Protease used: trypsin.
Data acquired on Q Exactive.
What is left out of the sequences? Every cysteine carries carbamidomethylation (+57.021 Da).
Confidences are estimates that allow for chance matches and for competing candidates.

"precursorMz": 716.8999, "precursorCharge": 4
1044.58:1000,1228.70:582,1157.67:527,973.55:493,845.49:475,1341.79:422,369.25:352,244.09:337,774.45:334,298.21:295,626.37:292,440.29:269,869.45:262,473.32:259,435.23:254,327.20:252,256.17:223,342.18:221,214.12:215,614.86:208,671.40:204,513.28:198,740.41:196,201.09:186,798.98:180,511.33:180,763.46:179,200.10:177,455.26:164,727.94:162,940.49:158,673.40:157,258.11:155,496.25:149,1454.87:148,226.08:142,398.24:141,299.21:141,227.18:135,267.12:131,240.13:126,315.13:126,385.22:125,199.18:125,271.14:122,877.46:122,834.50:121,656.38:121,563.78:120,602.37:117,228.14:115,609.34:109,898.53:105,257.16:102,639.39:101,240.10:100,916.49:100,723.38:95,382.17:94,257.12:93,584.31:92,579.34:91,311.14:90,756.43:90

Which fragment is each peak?
int IL-CO 199.18
int AQ 200.10
int EA 201.09
int AAA 214.12
int NE-H2O 226.08
int IL 227.18
int IN 228.14
int AEG-H2O 240.10
b2-NH3+ 240.13
int NE 244.09
int AAI 256.17
int QQ 257.12
b2+ 257.16
int AEG 258.11
int AQA 271.14
int AIL 298.21
int NEA 315.13
int AAAI 327.20
int AAIL 369.25
b3+ 385.22
b7++ 435.23
y4+ 473.32
b4-NH3+ 496.25
b4+ 513.28
b10++ 563.78
y11++ 579.34
y5+ 602.37
b5-NH3+ 609.34
y12++ 614.86
b5+ 626.37
y6-NH3+ 656.38
y13++ 671.40
y6+ 673.40
b6-NH3+ 723.38
y14++ 727.94
b6+ 740.41
y7-H2O+ 756.43
y15++ 763.46
y7+ 774.45
y16++ 798.98
y17++ 834.50
y8+ 845.49
b7+ 869.45
y19++ 898.53
b8+ 940.49
y9+ 973.55
y10+ 1044.58
y11+ 1157.67
y12+ 1228.70
y13+ 1341.79
y14+ 1454.87

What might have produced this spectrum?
{"KQQQINEAEGAAAAILAIAQATAEGLRK": "firm"}

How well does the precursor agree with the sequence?
The theoretical m/z is 716.8952, which gives an error of +6.6 ppm.